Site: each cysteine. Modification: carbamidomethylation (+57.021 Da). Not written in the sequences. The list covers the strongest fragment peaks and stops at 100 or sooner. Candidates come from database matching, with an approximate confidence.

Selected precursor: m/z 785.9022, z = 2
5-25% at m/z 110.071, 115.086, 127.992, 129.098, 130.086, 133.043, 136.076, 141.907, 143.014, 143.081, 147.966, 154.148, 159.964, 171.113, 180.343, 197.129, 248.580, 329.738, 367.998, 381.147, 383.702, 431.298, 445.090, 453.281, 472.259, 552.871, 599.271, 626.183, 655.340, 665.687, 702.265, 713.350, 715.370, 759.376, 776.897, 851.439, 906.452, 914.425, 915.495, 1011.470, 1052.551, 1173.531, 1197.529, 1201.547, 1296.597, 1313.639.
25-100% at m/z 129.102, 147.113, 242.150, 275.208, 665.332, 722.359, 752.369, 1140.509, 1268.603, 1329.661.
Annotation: 129.102 y1-H2O+, 1268.603 a12+, 242.150 b3+, 275.208 y2+, 1140.509 b10+, 147.113 y1+, 1329.661 y11+, 665.332 y11++, 143.081 b2+, 915.495 y8+, 130.086 y1-NH3+, 1296.597 b12+, 1052.551 y9+, 431.298 y4+, 136.076 imm Y, 599.271 b11++, 776.897 precursor-H2O++, 655.340 y6+, 115.086 a2+, 171.113 int(AV), 110.071 imm H, 1197.529 b11+
Candidates: {"AAVYNHFISDGVKK and a sodium ion in place of a proton (+21.982 Da), position not fixed by the fragments": "very likely, 90%"}
Protein: Complement C3 (C3, Q2UVX4)
Residues: 913-926

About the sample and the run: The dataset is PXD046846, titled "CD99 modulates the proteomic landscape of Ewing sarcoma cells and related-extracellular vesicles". The sample was taken from Homo sapiens. Sample conditions: strain: TC-71; material: extracellular vesicles from cell culture medium; health: Ewing sarcoma; medium: IMDM with 10% vesicle-depleted fetal bovine serum; time: 24 h conditioning; extract: RIPA lysate, tryptic digest. The enzyme used for digestion was trypsin. Instrument used: Q Exactive.